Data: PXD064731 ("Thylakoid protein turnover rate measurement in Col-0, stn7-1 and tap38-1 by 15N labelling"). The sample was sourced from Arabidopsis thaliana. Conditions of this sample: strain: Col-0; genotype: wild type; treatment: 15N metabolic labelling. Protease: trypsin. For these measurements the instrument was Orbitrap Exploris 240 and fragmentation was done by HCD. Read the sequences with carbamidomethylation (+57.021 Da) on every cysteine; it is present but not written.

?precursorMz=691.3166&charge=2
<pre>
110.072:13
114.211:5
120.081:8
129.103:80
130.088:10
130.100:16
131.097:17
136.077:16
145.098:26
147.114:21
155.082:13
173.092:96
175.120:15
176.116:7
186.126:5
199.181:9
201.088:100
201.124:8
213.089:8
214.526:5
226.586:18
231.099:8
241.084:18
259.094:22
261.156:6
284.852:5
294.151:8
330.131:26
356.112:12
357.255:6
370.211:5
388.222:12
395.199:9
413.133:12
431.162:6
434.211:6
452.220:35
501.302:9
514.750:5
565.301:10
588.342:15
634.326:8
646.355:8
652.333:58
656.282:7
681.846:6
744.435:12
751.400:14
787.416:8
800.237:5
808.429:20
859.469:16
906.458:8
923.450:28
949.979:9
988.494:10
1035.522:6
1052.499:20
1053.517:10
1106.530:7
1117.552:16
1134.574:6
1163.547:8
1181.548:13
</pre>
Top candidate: AEEEDGVSLGTM[+15.9949]K
Confidence: 0.99
Modifications: oxidation on M12
Molecular formula: C55H92N14O25S
Precursor error: +7.8 ppm
Measured neutral mass: 1380.619 Da
Order not shown by the fragments: A1-E2
Peak labels: {"129.103": "y1-H2O", "130.088": "y1-NH3", "147.114": "y1", "173.092": "a2", "201.088": "b2", "201.124": "SL internal", "231.099": "EE-CO internal", "241.084": "EE-H2O internal", "259.094": "EE internal", "294.151": "y2", "330.131": "b3", "388.222": "y4-CH4SO", "395.199": "y3", "434.211": "y4-H2O", "452.220": "y4", "501.302": "y5-CH4SO", "565.301": "y5", "588.342": "y6-CH4SO", "634.326": "y6-H2O", "652.333": "y6", "744.435": "y8-CH4SO", "751.400": "y7", "808.429": "y8", "923.450": "y9", "988.494": "y10-CH4SO", "1052.499": "y10", "1163.547": "y11-H2O", "1181.548": "y11"}